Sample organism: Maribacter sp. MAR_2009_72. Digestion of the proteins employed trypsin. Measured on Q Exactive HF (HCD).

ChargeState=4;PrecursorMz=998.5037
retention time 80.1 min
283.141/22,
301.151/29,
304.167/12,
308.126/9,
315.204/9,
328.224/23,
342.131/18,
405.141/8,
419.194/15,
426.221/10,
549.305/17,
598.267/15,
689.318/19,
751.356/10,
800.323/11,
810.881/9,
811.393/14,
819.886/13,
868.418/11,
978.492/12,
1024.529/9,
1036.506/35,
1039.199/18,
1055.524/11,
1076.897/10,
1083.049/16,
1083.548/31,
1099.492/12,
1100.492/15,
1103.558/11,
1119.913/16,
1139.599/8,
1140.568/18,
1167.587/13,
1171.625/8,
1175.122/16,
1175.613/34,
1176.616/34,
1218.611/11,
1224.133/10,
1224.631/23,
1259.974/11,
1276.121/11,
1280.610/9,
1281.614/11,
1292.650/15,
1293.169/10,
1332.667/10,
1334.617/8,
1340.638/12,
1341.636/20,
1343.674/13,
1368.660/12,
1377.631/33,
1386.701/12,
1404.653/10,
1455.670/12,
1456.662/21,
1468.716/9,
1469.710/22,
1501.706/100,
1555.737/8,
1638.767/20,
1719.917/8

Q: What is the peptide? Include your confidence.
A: VNSYGLEITELSTHLQGQLVAVHPAYDLMFDSFAPK
Match confidence: 99%
Next best: none

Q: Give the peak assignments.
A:
y13 1501.706
y32³⁺ 1176.616
b20-NH3²⁺ 1083.548
b3 301.151
y22²⁺ isotope 1224.631
b3-H2O 283.141
y14 1638.767
y28³⁺ 1039.199
y5 549.305
y30³⁺ 1119.913
y23²⁺ 1292.650
y7 811.393
y21²⁺ 1167.587
y14²⁺ 819.886
y25²⁺ 1386.701
y9 1055.524
y20²⁺ 1103.558
y34³⁺ 1259.974
y29³⁺ 1076.897
y22²⁺ 1224.133
y13²⁺ 751.356
y12 1404.653
int(SYG) 308.126
y14-H2O²⁺ 810.881
y3 315.204